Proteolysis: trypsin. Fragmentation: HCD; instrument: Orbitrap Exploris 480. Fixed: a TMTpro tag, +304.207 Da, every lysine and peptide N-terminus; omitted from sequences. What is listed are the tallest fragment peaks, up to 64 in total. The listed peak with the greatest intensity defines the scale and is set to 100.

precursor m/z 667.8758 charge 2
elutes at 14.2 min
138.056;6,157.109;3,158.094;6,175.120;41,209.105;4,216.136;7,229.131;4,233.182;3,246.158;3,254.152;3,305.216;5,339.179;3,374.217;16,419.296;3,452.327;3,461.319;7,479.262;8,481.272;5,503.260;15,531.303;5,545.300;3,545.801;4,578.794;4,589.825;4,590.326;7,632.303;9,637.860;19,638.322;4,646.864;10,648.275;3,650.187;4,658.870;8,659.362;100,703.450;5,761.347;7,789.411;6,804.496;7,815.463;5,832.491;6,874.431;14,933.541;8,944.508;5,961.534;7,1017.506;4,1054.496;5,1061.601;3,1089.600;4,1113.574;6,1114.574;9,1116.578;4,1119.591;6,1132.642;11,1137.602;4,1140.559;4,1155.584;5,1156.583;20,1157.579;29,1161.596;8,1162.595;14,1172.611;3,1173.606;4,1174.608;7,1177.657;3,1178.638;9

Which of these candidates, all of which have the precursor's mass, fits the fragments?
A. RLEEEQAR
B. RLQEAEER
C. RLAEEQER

(A)
Ion matches (b and y): 14 for A, 4 for B and 4 for C.

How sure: 99%
Marked peaks: 659.36 -> p-NH3 2+, 175.12 -> y1, 374.22 -> y3, 503.26 -> y4, 874.43 -> y7, 632.30 -> y5, 658.87 -> p-H2O 2+, 933.54 -> a5, 804.50 -> a4, 961.53 -> b5, 461.32 -> b1, 761.35 -> y6, 832.49 -> b4, 158.09 -> y1-NH3, 703.45 -> b3, 305.22 -> cleaved tag, 815.46 -> b4-NH3, 944.51 -> b5-NH3, 481.27 -> b5 2+, 229.13 -> y2-NH3, 1089.60 -> b6, 1061.60 -> a6, 246.16 -> y2, 157.11 -> y1-H2O, 545.30 -> b6 2+